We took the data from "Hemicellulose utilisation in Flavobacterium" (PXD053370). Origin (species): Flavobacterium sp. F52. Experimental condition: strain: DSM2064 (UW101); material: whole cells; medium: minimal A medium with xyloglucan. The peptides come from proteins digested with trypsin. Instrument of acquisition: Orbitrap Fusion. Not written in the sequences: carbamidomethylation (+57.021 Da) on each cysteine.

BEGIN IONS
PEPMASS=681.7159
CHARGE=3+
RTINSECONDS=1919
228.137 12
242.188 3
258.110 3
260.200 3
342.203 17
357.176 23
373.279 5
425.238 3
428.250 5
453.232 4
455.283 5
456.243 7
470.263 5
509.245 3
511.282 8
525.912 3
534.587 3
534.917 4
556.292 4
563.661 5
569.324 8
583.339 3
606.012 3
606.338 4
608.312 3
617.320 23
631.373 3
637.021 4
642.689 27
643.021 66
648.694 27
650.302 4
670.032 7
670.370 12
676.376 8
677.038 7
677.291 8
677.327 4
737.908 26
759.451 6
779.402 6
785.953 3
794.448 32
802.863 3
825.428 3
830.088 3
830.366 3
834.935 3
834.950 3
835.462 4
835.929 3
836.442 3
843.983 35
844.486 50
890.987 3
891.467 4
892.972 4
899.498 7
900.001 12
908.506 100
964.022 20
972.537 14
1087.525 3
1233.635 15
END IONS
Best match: VQEVIIKPDFDKEEILK (0.99)
Precursor error: -2.0 ppm
Intensity explained: 67%
Bonds covered: 11 of 16
Observed mass: 2042.126 Da
Residues whose order the peaks leave open: I6-K7, P8-D9, F10-D11, L16-K17
Fragment ions:
| m/z | ion |
|---|---|
| 228.137 | b2 |
| 258.110 | int QE |
| 260.200 | y2 |
| 342.203 | int EVI |
| 357.176 | b3 |
| 373.279 | y3 |
| 428.250 | a4 |
| 455.283 | int EVII |
| 456.243 | b4 |
| 470.263 | int QEVI |
| 511.282 | y8²⁺ |
| 569.324 | b5 |
| 608.312 | y10-H2O²⁺ |
| 617.320 | y10²⁺ |
| 631.373 | y5 |
| 648.694 | y16³⁺ |
| 737.908 | y12²⁺ |
| 759.451 | y6 |
| 794.448 | y13²⁺ |
| 835.462 | y14-NH3²⁺ |
| 835.929 | b14²⁺ |
| 843.983 | y14²⁺ |
| 844.486 | y14²⁺ isotope |
| 899.498 | y15-H2O²⁺ |
| 900.001 | y15-NH3²⁺ |
| 908.506 | y15²⁺ |
| 964.022 | y16-NH3²⁺ |
| 972.537 | y16²⁺ |
| 1233.635 | y10 |